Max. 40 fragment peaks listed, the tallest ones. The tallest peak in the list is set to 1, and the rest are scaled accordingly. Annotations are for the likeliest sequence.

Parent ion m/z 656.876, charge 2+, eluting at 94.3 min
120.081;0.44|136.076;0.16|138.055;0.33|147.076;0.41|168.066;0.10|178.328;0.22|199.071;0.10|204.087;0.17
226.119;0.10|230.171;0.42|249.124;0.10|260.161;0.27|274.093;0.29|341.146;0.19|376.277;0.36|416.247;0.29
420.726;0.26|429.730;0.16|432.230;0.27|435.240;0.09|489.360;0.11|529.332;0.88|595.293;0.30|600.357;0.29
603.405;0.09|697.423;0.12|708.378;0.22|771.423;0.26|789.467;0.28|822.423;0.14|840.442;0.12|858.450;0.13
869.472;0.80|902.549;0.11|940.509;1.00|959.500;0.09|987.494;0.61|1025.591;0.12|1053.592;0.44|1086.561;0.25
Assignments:
y1 +Q 147.08
y2 +L 260.16
b1 +[TMT6plex]-W 416.25
b2 +L 529.33
b4 +PA 697.42
b6 +GD 869.47
b7 +A 940.51
b8 +L 1053.59
a8 1025.59
internal-PAG 226.12
internal-PAGD 341.15
tag ion 230.17
Ranking:
1) [TMT6plex]-WLPAGDALLQ (confidence 99%)
PTMs: a TMT 6/10/11-plex tag on the N-terminus
Calculated mass: 1311.7390 Da
Matched intensity: 45%
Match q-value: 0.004
Species: Homo sapiens
Observed mass: 1311.737 Da

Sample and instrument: The sample originates from Homo sapiens. Recorded for this sample: material: cultured cells. The digestion used trypsin. Spectra were acquired by HCD fragmentation; the instrument was Orbitrap Fusion Lumos.